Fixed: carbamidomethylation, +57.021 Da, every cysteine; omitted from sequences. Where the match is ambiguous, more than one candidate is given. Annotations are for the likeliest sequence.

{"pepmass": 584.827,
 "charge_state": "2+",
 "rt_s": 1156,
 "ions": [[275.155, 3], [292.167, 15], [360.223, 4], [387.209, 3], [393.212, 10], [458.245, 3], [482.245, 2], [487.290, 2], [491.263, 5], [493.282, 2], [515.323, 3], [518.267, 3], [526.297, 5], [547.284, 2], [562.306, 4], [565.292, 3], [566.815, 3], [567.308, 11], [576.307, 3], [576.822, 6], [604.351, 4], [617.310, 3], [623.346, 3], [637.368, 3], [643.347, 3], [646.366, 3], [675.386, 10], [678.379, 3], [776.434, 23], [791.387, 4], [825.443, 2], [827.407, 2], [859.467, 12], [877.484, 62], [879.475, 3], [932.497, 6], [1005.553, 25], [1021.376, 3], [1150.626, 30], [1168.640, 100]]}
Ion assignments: y3 +VNK = 360.223, y4 +M = 491.263, y5 +L = 604.351, y6 +A = 675.386, y7 +T = 776.434, y8 +T = 877.484, b2 +YK = 292.167, b3 +T = 393.212, b5 +TA = 565.292, b6 +L = 678.379, y8-H2O = 859.467, b5-H2O = 547.284, parent-NH3²⁺ = 576.307, parent = 1168.640, internal LMVN = 458.245
Proposed sequence: YKTTALMVNK - 0.99
PTMs: none; Monoisotopic mass: 1167.6322 Da; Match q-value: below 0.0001; Stretches of unproven order: Y1-K2, V8-K10

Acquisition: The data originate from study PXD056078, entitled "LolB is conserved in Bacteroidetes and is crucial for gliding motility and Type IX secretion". Biological source: Flavobacterium johnsoniae. The peptides result from digestion with trypsin. The instrument in this experiment was timsTOF Pro.